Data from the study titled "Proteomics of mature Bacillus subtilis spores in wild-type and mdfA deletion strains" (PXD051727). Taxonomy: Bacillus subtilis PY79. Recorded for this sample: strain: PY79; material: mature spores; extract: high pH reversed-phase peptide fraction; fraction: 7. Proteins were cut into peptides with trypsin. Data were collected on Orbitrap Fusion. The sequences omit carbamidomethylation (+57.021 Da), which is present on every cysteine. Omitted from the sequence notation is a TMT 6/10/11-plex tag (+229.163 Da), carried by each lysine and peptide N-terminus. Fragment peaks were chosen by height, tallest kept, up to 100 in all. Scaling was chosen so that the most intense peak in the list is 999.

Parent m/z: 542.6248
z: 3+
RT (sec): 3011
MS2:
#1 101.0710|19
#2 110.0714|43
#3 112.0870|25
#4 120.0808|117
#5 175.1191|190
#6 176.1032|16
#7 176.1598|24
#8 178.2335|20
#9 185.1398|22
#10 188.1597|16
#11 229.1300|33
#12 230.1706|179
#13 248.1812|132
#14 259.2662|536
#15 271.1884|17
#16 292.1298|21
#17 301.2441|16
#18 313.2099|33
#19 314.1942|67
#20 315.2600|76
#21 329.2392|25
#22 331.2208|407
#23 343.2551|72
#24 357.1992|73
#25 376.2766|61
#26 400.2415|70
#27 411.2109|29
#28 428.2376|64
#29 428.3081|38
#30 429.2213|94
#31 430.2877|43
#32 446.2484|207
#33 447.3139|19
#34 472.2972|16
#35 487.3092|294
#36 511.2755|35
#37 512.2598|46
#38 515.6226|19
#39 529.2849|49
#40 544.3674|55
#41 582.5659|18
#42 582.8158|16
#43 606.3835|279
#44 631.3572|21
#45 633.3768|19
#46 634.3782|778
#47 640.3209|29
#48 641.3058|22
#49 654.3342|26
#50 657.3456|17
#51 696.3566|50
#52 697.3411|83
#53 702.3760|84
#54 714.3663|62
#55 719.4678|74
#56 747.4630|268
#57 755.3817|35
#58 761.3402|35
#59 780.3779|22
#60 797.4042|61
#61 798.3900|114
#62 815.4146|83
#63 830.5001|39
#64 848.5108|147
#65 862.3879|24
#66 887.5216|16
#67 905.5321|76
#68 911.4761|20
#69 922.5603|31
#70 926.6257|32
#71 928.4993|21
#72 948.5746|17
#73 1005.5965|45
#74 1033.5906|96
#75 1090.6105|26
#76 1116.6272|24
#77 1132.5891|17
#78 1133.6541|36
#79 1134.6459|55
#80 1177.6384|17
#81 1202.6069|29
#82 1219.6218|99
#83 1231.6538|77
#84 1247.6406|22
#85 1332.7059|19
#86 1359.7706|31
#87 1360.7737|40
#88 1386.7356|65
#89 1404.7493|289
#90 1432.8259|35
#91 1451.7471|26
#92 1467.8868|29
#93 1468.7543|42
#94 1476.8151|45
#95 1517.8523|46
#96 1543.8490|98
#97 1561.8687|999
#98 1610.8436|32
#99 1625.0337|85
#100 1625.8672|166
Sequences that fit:
  ISGFITGQM(+15.99)N(+0.98)RR (99%)
Molecular formula: C66[13C]4H117N20[15N]O21S | Calculated mass: 1624.8558 Da | Error: -2.0 ppm | Protein match: Uncharacterized protein YhcM (yhcM, P54597) | Protein positions: 33-44 | Taxon: Bacillus subtilis | Measured neutral mass: 1624.853 Da | Residues the ladder does not order: none
Annotation:
ion	m/z
b4	634.3782
y2	331.2208
b3	487.3092
a4	606.3835
b5	747.4630
y3	446.2484
y1	175.1191
cleaved tag	230.1706
precursor	1625.8672
b6	848.5108
imm. F	120.0808
y11-CH4SO	1219.6218
b8	1033.5906
y3-NH3	429.2213
y7-CH4SO	815.4146
b10-CH4SO	1231.6538
a1	315.2600
b7	905.5321
a5	719.4678
b1	343.2551
y2-NH3	314.1942
y3-H2O	428.2376
y6-CH4SO	714.3663
y4-CH4SO	529.2849
a8	1005.5965
b2	430.2877
b6-H2O	830.5001
y6-NH3	761.3402
y2-H2O	313.2099
b11	1451.7471
imm. R-NH3	112.0870
y7-NH3	862.3879
b9-CH4SO	1116.6272
y8-CH4SO	928.4993
int(SGF)	292.1298
imm. Q	101.0710
y5-CH4SO	657.3456
y10-CH4SO	1132.5891
b7-H2O	887.5216